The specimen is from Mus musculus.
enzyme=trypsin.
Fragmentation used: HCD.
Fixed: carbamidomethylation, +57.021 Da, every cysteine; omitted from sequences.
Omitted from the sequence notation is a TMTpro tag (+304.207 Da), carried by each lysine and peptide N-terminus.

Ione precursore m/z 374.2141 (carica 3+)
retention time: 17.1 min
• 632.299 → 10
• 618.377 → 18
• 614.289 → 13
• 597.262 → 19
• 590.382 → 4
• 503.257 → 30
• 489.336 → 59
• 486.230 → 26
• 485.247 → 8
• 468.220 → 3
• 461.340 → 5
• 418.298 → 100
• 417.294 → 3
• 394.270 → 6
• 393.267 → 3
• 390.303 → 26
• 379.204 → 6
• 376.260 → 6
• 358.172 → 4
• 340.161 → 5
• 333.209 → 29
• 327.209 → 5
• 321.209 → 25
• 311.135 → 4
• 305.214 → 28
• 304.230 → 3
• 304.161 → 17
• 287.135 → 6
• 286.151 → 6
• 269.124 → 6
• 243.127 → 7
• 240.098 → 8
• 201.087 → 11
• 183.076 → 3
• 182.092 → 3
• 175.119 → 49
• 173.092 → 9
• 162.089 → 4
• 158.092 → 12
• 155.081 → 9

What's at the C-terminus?
R, that is, arginine.

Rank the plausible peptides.
LAEQAER
Reliability: 95%

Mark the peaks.
175.119: y1+; 304.161: y2+; 503.257: y4+; 632.299: y5+; 418.298: b1+; 489.336: b2+; 618.377: b3+; 158.092: y1-NH3+; 286.151: y2-H2O+; 287.135: y2-NH3+; 358.172: y3-NH3+; 485.247: y4-H2O+; 486.230: y4-NH3+; 243.127: y4-H2O++; 614.289: y5-H2O+; 390.303: a1+; 461.340: a2+; 590.382: a3+; 173.092: internal AE-CO; 183.076: internal AE-H2O; 201.087: internal AE; 305.214: tag ion

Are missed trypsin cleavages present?
No, none.

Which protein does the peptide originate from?
14-3-3 protein eta (Ywhah, P68510), residues 13 to 19 (other genes whose proteins hold it: 7).